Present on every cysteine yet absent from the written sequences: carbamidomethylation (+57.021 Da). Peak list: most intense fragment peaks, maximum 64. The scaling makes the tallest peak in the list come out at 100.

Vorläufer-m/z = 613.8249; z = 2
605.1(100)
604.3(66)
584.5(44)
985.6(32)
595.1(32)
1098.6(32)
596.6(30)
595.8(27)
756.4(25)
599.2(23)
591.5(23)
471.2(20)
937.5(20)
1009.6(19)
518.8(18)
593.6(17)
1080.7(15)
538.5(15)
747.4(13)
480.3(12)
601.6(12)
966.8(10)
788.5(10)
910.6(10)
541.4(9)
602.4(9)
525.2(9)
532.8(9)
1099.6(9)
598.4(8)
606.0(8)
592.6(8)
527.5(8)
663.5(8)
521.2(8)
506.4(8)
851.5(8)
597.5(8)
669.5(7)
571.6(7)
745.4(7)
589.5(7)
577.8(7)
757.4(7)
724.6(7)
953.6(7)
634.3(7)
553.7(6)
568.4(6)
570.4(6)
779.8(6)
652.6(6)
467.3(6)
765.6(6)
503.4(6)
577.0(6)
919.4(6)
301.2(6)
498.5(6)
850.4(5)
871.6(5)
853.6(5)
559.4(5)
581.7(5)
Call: KINDFEYVAK
How sure: 99%
Other candidates: none
Modifications: none
Molecular formula: C57H87N13O17
Calculated mass: 1225.6343 Da
Precursor error: +0.8 ppm
Share of listed intensity explained: 33%
Cleavages seen: 8 of 9
From protein: Trafficking protein particle complex II-specific subunit 120 (TRS120, Q04183)
Position in protein: 601-610
Protein's organism: Saccharomyces cerevisiae
Measured neutral mass: 1225.635 Da
Peak labels: 480.3 is y4+; 756.4 is y6+; 871.6 is y7+; 985.6 is y8+; 1098.6 is y9+; 471.2 is b4+; 747.4 is b6+; 910.6 is b7+; 1009.6 is b8+; 1080.7 is b9+; 605.1 is parent-H2O++; 757.4 is y6+ isotope; 1099.6 is y9+ isotope

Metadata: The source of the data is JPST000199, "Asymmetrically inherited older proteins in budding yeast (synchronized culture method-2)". The sample under study is from Saccharomyces cerevisiae. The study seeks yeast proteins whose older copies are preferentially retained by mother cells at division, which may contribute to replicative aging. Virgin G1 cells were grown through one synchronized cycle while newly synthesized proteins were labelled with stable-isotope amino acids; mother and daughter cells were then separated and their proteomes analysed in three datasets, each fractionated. Sample conditions: run type: fraction series; material: daughter cells; time: one synchronized cell cycle from virgin G1 cells; fraction: 12. The protease here was trypsin. MS instrument: LTQ Orbitrap. Low-resolution MS/MS; allow 0.5 m/z on fragment masses.